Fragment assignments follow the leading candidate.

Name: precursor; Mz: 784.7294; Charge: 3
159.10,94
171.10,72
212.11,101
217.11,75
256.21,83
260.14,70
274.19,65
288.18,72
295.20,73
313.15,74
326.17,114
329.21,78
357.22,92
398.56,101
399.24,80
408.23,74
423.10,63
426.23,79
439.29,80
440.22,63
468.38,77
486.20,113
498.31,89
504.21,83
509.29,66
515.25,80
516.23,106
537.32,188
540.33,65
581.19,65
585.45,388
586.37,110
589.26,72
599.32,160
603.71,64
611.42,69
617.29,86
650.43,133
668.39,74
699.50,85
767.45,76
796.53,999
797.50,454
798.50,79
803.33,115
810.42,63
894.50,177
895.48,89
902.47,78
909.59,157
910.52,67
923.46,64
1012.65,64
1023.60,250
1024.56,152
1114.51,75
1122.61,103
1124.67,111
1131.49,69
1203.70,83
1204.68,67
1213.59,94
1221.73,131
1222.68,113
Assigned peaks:
260.14	y(2) +IK
585.45	y(5) +PVE
699.50	y(6) +N
796.53	y(7) +P
909.59	y(8) +L
1023.60	y(9) +N
1124.67	y(10) +T
1221.73	y(11) +P
611.42	y(11)^2+
668.39	y(12)^2+ +N
217.11	b(2) +TD
274.19	b(3) +G
504.21	b(5) +TE
617.29	b(6) +L
803.33	b(7) +W
902.47	b(8) +V
1131.49	b(10) +DN
1203.70	y(11)-H2O
256.21	b(3)-H2O
357.22	b(4)-H2O
486.20	b(5)-H2O
599.32	b(6)-H2O
1114.51	b(10)-NH3
159.10	immonium W
586.37	y(5) isotope
797.50	y(7) isotope
910.52	y(8) isotope
1024.56	y(9) isotope
1222.68	y(11) isotope
Candidate peptides:
#1 TDGTELWVDNPTNLPNPVEIK (99%)
Modifications: none; Chemical formula: C104H162N26O36; Calculated monoisotopic mass: 2351.1645 Da; Bonds covered: 15 of 20; Observed mass: 2351.166 Da; Order not fixed by the main ion series: T1-D2, T4-E5, P17-E19, I20-K21

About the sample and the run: Sample details: organism: enrichment culture (Acetobacterium wieringae and Comamonas sp.); material: cells; medium: H2/bicarbonate minimal medium; treatment: no isoprene; time: 10 days. Digestion was done with trypsin. The mass spectrometer used was Orbitrap Fusion Lumos, with HCD as the fragmentation method. The fragment scans are low resolution (about ±0.5 m/z).